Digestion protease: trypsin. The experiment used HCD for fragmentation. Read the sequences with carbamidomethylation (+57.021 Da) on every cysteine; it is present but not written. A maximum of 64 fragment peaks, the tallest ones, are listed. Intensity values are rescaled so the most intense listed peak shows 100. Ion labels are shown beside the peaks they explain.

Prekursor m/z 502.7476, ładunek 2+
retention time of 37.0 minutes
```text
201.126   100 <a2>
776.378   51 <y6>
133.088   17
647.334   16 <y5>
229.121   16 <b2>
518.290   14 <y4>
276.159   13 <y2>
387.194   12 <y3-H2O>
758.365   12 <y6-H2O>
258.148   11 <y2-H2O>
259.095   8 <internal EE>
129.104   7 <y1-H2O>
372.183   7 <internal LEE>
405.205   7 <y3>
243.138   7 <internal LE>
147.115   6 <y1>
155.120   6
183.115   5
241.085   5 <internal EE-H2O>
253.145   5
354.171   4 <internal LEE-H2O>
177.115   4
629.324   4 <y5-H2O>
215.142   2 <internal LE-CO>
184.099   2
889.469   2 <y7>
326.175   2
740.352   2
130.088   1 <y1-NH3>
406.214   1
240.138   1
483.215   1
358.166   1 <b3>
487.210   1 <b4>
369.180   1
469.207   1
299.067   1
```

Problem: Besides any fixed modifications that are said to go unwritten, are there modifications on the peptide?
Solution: Yes, as follows: deamidation on N1.

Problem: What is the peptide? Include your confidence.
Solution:
1. N(deam)LEELEEK (99%)

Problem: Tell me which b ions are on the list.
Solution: b2, b3 and b4.

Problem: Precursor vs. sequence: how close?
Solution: The mass error is +9.6 ppm, as the calculated m/z is 502.7428.

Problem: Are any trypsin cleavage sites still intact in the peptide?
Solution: None.

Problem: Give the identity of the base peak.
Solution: The signal at m/z 201.126 corresponds to a2, namely the first 2 residues (NL), charge 1+, minus CO.